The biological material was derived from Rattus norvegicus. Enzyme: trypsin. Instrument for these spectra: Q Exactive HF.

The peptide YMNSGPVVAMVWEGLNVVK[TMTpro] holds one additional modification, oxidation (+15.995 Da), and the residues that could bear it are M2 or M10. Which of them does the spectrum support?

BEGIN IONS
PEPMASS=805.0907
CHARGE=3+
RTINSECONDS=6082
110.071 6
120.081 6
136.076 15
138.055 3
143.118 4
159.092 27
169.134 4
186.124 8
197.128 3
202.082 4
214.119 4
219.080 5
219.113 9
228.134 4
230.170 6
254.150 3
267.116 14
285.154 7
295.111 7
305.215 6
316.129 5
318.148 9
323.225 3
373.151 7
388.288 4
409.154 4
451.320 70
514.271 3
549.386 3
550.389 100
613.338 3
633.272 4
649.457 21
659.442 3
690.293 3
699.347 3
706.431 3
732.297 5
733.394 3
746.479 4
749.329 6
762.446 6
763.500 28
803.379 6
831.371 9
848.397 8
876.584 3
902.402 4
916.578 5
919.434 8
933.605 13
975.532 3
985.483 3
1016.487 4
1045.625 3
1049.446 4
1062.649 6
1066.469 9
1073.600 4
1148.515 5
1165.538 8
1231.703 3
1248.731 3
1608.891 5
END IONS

The modified site is M10, giving YMNSGPVVAM[Oxidation]VWEGLNVVK[TMTpro]. Looking at b2 at 295.111, b8 at 848.397 and b9 at 919.434, the match is with M10, not with M2.

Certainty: confident, 99%
Annotation: 550.389 y2 | 451.320 y1 | 763.500 y4 | 159.092 immonium W | 649.457 y3 | 136.076 immonium Y | 267.116 a2 | 933.605 y6 | 1066.469 b10 | 318.148 int. VAM[Oxidation] | 831.371 b8-17 | 848.397 b8 | 186.124 int. NV-28 | 1165.538 b11 | 919.434 b9 | 285.154 int. GLN | 295.111 b2 | 373.151 int. WEG | 305.215 intact tag | 749.329 b7 | 1062.649 y7 | 732.297 b7-17 | 316.129 int. WE | 916.578 y6-17 | 1148.515 b11-17 | 219.080 int. AM[Oxidation] | 409.154 b3 | 169.134 int. PV-28 | 228.134 int. LN | 746.479 y4-17 | 1049.446 b10-17 | 202.082 int. NS | 902.402 b9-17 | 214.119 int. NV | 1248.731 y8 | 1045.625 y7-17 | 254.150 int. GPV | 1231.703 y8-17 | 197.128 int. PV | 514.271 int. PVVAM[Oxidation] | 613.338 int. PVVAM[Oxidation]V | 876.584 y5